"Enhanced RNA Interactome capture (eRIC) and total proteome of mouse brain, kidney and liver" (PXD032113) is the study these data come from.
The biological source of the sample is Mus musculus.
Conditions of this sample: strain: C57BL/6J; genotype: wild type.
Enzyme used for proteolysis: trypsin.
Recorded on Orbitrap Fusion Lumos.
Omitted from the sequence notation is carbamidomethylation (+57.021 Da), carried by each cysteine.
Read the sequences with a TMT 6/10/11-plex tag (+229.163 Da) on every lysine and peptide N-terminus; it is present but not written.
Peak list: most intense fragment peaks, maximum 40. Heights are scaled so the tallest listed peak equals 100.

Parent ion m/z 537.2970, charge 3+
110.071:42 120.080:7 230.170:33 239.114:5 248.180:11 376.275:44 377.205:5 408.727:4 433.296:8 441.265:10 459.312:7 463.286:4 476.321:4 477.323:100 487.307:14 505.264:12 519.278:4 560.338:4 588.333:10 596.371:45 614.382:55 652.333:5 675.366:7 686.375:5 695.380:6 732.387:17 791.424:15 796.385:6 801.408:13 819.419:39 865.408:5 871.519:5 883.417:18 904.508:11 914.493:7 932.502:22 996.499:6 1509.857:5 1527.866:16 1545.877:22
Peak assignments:
mz,ion
376.28,y1+ +K
477.32,y2+ +T
614.38,y3+ +H
871.52,y6+ +GSL
377.21,b1+ +M(+15.99)
505.26,b2+ +Q
652.33,b3+ +F
796.39,b5+ +SG
883.42,b6+ +S
996.50,b7+ +L
459.31,y2-H2O+
596.37,y3-H2O+
441.27,b2-CH4SO+
588.33,b3-CH4SO+
675.37,b4-CH4SO+
732.39,b5-CH4SO+
819.42,b6-CH4SO+
865.41,b6-H2O+
932.50,b7-CH4SO+
239.11,int. HT
110.07,immonium H
120.08,immonium F
230.17,cleaved tag
First choice: M(+15.99)QFSGSLHTK [confident]
PTMs: oxidation on M1; Mass error: -0.5 ppm; Explained intensity: 77%; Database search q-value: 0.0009; Source protein: Regulator of nonsense transcripts 1 (Upf1, Q9EPU0); Residues: 813-822; Protein's organism: Mus musculus; Cleavage: one end was not made by the enzyme; Order not shown by the fragments: none